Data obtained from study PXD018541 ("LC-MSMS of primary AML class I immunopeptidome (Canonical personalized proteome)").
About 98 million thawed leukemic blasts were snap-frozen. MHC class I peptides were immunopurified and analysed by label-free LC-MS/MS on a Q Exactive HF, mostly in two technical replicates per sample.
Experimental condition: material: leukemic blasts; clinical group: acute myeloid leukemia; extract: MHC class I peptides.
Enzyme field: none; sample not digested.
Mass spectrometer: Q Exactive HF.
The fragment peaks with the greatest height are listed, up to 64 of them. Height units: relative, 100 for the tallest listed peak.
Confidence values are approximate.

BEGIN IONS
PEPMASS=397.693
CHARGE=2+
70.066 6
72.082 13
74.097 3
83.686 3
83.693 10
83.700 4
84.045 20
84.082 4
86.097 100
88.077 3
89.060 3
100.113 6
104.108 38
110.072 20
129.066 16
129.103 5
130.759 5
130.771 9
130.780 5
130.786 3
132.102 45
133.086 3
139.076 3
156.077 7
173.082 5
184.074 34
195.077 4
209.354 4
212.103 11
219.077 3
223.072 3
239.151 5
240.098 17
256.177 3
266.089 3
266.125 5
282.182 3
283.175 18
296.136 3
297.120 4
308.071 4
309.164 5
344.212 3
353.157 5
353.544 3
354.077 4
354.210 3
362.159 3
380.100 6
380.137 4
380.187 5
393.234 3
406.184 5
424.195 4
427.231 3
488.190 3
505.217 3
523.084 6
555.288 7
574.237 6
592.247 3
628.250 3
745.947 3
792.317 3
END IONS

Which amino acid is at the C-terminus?
L/I = leucine or isoleucine.

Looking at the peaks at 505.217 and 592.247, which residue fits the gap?
Observed 87.030, residue mass 87.032, matched to serine (S).

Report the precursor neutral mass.
Evaluating 2 × (m/z − 1.00728) gives 793.371 Da.

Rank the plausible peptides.
1. [-17.0265]-QQGAHSAL | 99%

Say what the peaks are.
[(132.102, "y1"), (427.231, "y4"), (555.288, "y6"), (240.098, "b2"), (297.120, "b3"), (505.217, "b5"), (592.247, "b6"), (223.072, "b2-NH3"), (488.190, "b5-NH3"), (574.237, "b6-H2O"), (84.045, "a1"), (212.103, "a2"), (129.066, "int(GA)"), (266.125, "int(GAH)"), (296.136, "int(AHS)"), (353.157, "int(GAHS)"), (86.097, "immonium L/I"), (110.072, "immonium H")]